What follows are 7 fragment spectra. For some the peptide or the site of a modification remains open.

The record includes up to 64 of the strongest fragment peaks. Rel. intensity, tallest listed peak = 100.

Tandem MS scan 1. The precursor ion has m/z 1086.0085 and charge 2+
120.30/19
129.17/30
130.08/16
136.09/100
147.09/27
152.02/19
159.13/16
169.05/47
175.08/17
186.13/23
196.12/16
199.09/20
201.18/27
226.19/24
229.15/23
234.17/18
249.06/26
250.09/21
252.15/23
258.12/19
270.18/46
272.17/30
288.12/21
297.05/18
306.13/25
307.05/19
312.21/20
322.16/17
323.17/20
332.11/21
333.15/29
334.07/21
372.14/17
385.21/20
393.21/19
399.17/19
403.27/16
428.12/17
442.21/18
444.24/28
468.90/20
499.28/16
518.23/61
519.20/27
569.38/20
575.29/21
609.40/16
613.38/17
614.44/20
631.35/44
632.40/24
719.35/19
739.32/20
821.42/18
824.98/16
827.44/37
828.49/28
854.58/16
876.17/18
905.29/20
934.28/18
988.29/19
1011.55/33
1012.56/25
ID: no reliable match

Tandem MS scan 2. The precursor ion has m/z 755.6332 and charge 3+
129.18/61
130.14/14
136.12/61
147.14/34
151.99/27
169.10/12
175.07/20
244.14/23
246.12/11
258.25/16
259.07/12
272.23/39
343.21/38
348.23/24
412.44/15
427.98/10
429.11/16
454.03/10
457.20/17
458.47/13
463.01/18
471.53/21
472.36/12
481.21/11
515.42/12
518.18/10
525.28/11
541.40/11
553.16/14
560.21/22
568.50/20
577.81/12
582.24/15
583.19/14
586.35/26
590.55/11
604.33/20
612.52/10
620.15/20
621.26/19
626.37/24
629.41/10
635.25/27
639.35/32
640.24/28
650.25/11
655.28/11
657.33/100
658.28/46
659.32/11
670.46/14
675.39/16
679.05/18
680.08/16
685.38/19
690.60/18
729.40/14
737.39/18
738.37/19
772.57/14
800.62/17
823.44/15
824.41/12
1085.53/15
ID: KGAAEEADS[Phospho]EDS[Phospho]DAEEKPVK
Conf.: 0.99
Other contenders: none
Bonds covered: 9 of 19; Order not fixed by the main ion series: K1-E5, D8-S12, E15-K17
Peak labels:
129.18/61 "b3²⁺ or y1-H2O"
130.14/14 "none"
136.12/61 "none"
147.14/34 "y1"
151.99/27 "none"
169.10/12 "b2-NH3"
175.07/20 "none"
244.14/23 "none"
246.12/11 "y2"
258.25/16 "none"
259.07/12 "none"
272.23/39 "none"
343.21/38 "y3"
348.23/24 "none"
412.44/15 "none"
427.98/10 "none"
429.11/16 "none"
454.03/10 "none"
457.20/17 "b5"
458.47/13 "y8²⁺"
463.01/18 "none"
471.53/21 "none"
472.36/12 "none"
481.21/11 "none"
515.42/12 "none"
518.18/10 "none"
525.28/11 "none"
541.40/11 "none"
553.16/14 "none"
560.21/22 "none"
568.50/20 "none"
577.81/12 "none"
582.24/15 "none"
583.19/14 "none"
586.35/26 "b6"
590.55/11 "none"
604.33/20 "none"
612.52/10 "none"
620.15/20 "none"
621.26/19 "none"
626.37/24 "none"
629.41/10 "none"
635.25/27 "none"
639.35/32 "b7-H2O"
640.24/28 "none"
650.25/11 "none"
655.28/11 "none"
657.33/100 "b7"
658.28/46 "b7 isotope"
659.32/11 "none"
670.46/14 "none"
675.39/16 "none"
679.05/18 "none"
680.08/16 "none"
685.38/19 "none"
690.60/18 "none"
729.40/14 "y6"
737.39/18 "none"
738.37/19 "none"
772.57/14 "none"
800.62/17 "y7"
823.44/15 "none"
824.41/12 "none"
1085.53/15 "none"

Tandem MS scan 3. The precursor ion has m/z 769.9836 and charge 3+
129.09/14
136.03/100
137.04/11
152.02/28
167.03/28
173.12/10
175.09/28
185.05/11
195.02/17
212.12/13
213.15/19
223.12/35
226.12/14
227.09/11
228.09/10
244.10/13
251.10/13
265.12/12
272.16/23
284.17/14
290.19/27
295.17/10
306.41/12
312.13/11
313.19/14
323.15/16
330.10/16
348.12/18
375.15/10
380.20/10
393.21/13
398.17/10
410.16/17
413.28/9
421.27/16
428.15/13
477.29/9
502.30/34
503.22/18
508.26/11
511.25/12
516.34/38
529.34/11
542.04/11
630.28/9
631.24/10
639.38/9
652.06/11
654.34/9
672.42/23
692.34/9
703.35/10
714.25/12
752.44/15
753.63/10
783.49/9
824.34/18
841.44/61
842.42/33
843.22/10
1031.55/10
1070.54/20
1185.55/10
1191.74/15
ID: no reliable match

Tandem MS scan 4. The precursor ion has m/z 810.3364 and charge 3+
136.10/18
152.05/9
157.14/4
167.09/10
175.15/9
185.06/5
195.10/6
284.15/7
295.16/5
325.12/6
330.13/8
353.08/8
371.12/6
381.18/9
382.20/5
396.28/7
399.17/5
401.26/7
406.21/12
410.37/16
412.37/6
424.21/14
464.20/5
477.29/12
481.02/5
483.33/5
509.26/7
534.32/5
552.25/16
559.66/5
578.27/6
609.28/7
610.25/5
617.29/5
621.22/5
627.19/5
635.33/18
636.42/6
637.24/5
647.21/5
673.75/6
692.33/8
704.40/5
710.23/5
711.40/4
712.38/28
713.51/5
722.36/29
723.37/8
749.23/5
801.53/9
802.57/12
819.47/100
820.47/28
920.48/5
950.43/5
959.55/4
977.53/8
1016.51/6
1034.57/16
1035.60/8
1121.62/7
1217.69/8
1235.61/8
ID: ASPGEQGTGGGS[Phospho]QGGSGGTPSGTAGSSR
Conf.: 0.35
Other contenders: AS[Phospho]PGEQGTGGGSQGGSGGTPSGTAGSSR (0.35); ASPGEQGT[Phospho]GGGSQGGSGGTPSGTAGSSR (0.15); none of these (0.15)
Localization is not certain.
Peak labels for the first candidate:
136.10/18 "none"
152.05/9 "none"
157.14/4 "none"
167.09/10 "none"
175.15/9 "y1"
185.06/5 "none"
195.10/6 "none"
284.15/7 "none"
295.16/5 "b4-H2O"
325.12/6 "none"
330.13/8 "none"
353.08/8 "none"
371.12/6 "none"
381.18/9 "none"
382.20/5 "none"
396.28/7 "none"
399.17/5 "none"
401.26/7 "none"
406.21/12 "y4"
410.37/16 "y9²⁺"
412.37/6 "none"
424.21/14 "b5-H2O"
464.20/5 "none"
477.29/12 "y5"
481.02/5 "none"
483.33/5 "none"
509.26/7 "none"
534.32/5 "none"
552.25/16 "b6-H2O"
559.66/5 "none"
578.27/6 "y6"
609.28/7 "none"
610.25/5 "none"
617.29/5 "none"
621.22/5 "none"
627.19/5 "b7"
635.33/18 "y7"
636.42/6 "y7 isotope"
637.24/5 "none"
647.21/5 "none"
673.75/6 "none"
692.33/8 "none"
704.40/5 "y8-H2O"
710.23/5 "none"
711.40/4 "none"
712.38/28 "none"
713.51/5 "none"
722.36/29 "y8"
723.37/8 "y8 isotope"
749.23/5 "none"
801.53/9 "y9-H2O"
802.57/12 "y20-H3PO4²⁺"
819.47/100 "y9"
820.47/28 "y9 isotope"
920.48/5 "y10"
950.43/5 "none"
959.55/4 "y11-H2O"
977.53/8 "y11"
1016.51/6 "y12-H2O"
1034.57/16 "y12"
1035.60/8 "none"
1121.62/7 "y13"
1217.69/8 "none"
1235.61/8 "y15"

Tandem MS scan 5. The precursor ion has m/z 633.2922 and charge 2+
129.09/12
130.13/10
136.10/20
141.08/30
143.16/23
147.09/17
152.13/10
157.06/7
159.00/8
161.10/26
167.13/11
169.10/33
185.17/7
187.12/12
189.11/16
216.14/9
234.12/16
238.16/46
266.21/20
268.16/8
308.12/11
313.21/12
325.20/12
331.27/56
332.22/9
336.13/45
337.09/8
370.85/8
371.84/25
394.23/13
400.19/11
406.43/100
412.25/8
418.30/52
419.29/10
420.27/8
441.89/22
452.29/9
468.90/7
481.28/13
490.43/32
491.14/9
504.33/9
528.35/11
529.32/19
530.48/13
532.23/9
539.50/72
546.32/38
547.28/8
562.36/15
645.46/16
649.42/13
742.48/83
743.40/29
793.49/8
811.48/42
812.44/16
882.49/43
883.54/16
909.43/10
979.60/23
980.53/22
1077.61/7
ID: STPAS[Phospho]PVQSPSK
Conf.: 0.99
Other contenders: none
Bonds covered: 10 of 11; Order not fixed by the main ion series: S1-T2
Peak labels:
129.09/12 "y1-H2O"
130.13/10 "none"
136.10/20 "none"
141.08/30 "none"
143.16/23 "none"
147.09/17 "y1"
152.13/10 "none"
157.06/7 "none"
159.00/8 "none"
161.10/26 "a2"
167.13/11 "none"
169.10/33 "none"
185.17/7 "none"
187.12/12 "none"
189.11/16 "b2"
216.14/9 "none"
234.12/16 "y2"
238.16/46 "none"
266.21/20 "none"
268.16/8 "b3-H2O"
308.12/11 "none"
313.21/12 "y3-H2O"
325.20/12 "none"
331.27/56 "y3"
332.22/9 "none"
336.13/45 "none"
337.09/8 "none"
370.85/8 "none"
371.84/25 "y7²⁺"
394.23/13 "none"
400.19/11 "none"
406.43/100 "y8-H3PO4²⁺"
412.25/8 "none"
418.30/52 "y4"
419.29/10 "y4 isotope"
420.27/8 "none"
441.89/22 "y9-H3PO4²⁺"
452.29/9 "none"
468.90/7 "none"
481.28/13 "none"
490.43/32 "y10-H3PO4²⁺"
491.14/9 "none"
504.33/9 "none"
528.35/11 "y5-H2O"
529.32/19 "y5-NH3"
530.48/13 "none"
532.23/9 "none"
539.50/72 "y10²⁺"
546.32/38 "y5"
547.28/8 "y5 isotope"
562.36/15 "none"
645.46/16 "y6"
649.42/13 "none"
742.48/83 "y7"
743.40/29 "y7 isotope"
793.49/8 "none"
811.48/42 "y8-H3PO4"
812.44/16 "y8-H3PO4 isotope"
882.49/43 "y9-H3PO4"
883.54/16 "y9-H3PO4 isotope"
909.43/10 "y8"
979.60/23 "y10-H3PO4"
980.53/22 "y9"
1077.61/7 "y10"

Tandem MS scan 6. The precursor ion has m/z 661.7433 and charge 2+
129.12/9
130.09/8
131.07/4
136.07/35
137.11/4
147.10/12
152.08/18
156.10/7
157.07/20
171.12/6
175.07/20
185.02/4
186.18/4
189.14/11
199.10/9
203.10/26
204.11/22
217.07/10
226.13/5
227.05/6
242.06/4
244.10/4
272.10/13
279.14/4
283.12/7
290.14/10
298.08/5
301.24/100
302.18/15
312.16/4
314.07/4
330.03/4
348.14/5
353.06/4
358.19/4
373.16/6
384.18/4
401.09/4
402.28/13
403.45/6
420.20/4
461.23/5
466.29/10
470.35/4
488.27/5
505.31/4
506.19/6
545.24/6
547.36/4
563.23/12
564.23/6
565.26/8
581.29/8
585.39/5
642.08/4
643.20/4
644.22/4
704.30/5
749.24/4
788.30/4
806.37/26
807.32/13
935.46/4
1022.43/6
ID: SDSEGS[Phospho]DYTPGK
Conf.: 0.98
Other contenders: none
Bonds covered: 8 of 11; Order not fixed by the main ion series: S1-D2, E4-S6
Peak labels:
129.12/9 "y1-H2O"
130.09/8 "none"
131.07/4 "none"
136.07/35 "immonium Y"
137.11/4 "none"
147.10/12 "y1"
152.08/18 "none"
156.10/7 "none"
157.07/20 "none"
171.12/6 "none"
175.07/20 "a2"
185.02/4 "b2-H2O"
186.18/4 "y2-H2O"
189.14/11 "none"
199.10/9 "none"
203.10/26 "b2"
204.11/22 "y2"
217.07/10 "none"
226.13/5 "none"
227.05/6 "none"
242.06/4 "none"
244.10/4 "none"
272.10/13 "b3-H2O"
279.14/4 "none"
283.12/7 "y3-H2O"
290.14/10 "b3"
298.08/5 "none"
301.24/100 "y3"
302.18/15 "none"
312.16/4 "none"
314.07/4 "none"
330.03/4 "none"
348.14/5 "none"
353.06/4 "none"
358.19/4 "none"
373.16/6 "none"
384.18/4 "y4-H2O"
401.09/4 "b4-H2O"
402.28/13 "y4"
403.45/6 "none"
420.20/4 "none"
461.23/5 "none"
466.29/10 "none"
470.35/4 "none"
488.27/5 "none"
505.31/4 "none"
506.19/6 "none"
545.24/6 "b6-H3PO4"
547.36/4 "y5-H2O"
563.23/12 "none"
564.23/6 "none"
565.26/8 "y5"
581.29/8 "none"
585.39/5 "none"
642.08/4 "none"
643.20/4 "b6"
644.22/4 "none"
704.30/5 "none"
749.24/4 "none"
788.30/4 "none"
806.37/26 "y8-H3PO4"
807.32/13 "y8-H3PO4 isotope"
935.46/4 "y9-H3PO4"
1022.43/6 "none"

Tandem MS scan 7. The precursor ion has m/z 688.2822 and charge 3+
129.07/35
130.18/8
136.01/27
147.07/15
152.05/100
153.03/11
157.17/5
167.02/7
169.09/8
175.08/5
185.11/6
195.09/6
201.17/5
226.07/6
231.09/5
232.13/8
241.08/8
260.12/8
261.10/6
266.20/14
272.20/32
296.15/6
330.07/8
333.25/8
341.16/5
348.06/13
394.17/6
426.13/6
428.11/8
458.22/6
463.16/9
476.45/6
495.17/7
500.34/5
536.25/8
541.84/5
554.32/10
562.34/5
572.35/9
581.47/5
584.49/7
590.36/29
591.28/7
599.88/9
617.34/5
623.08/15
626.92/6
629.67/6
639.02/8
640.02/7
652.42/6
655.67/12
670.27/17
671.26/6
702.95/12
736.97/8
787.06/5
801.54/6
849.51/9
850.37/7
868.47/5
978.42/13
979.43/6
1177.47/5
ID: S[Phospho]PVKS[Phospho]PEAKEEEEEGEK isolated at M+1
Conf.: 0.99
Other contenders: none
Bonds covered: 6 of 16; Order not fixed by the main ion series: S1-E7, A8-K9, G15-E16
Peak labels:
129.07/35 "y1-H2O"
130.18/8 "none"
136.01/27 "none"
147.07/15 "y1"
152.05/100 "none"
153.03/11 "none"
157.17/5 "none"
167.02/7 "none"
169.09/8 "none"
175.08/5 "none"
185.11/6 "none"
195.09/6 "none"
201.17/5 "none"
226.07/6 "none"
231.09/5 "none"
232.13/8 "none"
241.08/8 "none"
260.12/8 "none"
261.10/6 "none"
266.20/14 "b3-H3PO4"
272.20/32 "none"
296.15/6 "y5²⁺"
330.07/8 "b5²⁺ or b6-H3PO4²⁺"
333.25/8 "y3"
341.16/5 "none"
348.06/13 "none"
394.17/6 "none"
426.13/6 "none"
428.11/8 "none"
458.22/6 "none"
463.16/9 "none"
476.45/6 "none"
495.17/7 "none"
500.34/5 "none"
536.25/8 "none"
541.84/5 "none"
554.32/10 "none"
562.34/5 "none"
572.35/9 "none"
581.47/5 "none"
584.49/7 "none"
590.36/29 "none"
591.28/7 "none"
599.88/9 "y16-H3PO4³⁺ or y15³⁺"
617.34/5 "none"
623.08/15 "b11-H3PO4²⁺"
626.92/6 "none"
629.67/6 "none"
639.02/8 "none"
640.02/7 "none"
652.42/6 "none"
655.67/12 "p-H3PO4³⁺"
670.27/17 "none"
671.26/6 "none"
702.95/12 "none"
736.97/8 "none"
787.06/5 "none"
801.54/6 "none"
849.51/9 "y7"
850.37/7 "none"
868.47/5 "none"
978.42/13 "y8"
979.43/6 "y8 isotope"
1177.47/5 "y10"

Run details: organism=Mus musculus. The peptides were measured on Orbitrap Fusion Lumos. MS2 resolution: low (0.5 m/z tolerance).